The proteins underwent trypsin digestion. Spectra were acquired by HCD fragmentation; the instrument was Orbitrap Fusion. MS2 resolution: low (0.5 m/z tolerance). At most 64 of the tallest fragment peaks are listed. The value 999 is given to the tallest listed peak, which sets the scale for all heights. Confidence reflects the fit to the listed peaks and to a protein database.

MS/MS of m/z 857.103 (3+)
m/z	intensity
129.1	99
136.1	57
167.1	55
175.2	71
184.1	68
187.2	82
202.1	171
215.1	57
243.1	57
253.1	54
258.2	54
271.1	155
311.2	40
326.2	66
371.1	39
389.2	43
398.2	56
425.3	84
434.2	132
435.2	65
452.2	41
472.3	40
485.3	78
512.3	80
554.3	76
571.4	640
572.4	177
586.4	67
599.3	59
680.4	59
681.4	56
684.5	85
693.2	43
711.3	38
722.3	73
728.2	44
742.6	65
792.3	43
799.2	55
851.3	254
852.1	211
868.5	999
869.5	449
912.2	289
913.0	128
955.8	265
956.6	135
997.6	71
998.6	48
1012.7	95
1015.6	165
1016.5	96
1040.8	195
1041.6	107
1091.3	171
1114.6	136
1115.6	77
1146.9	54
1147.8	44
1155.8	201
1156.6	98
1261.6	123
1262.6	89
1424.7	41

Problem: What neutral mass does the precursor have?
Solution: Subtract 1.00728 from the m/z and multiply the result by 3: 2568.287 Da.

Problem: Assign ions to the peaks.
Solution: y15^2 = 912.2, y16^2 = 955.8, precursor-H2O^3 = 851.3, y20^2 = 1155.8, y18^2 = 1040.8, y19^2 = 1091.3, y4 = 485.3, y1 = 175.2, y12^2 = 742.6, immonium Y = 136.1, b3 = 389.2, b14^2 = 792.3

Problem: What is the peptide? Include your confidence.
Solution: QMETGLSPEIVHFNLYPQPGRR - firm, 99%

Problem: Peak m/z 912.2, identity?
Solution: The ion at m/z 912.2 is y15^2, corresponding to the last 15 residues (PEIVHFNLYPQPGRR), charge 2+.

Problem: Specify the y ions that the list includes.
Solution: y1, y4, y12, y15, y16, y18, y19 and y20.

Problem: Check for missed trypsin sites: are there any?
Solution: Missed cleavages: 1; C-terminal to R21.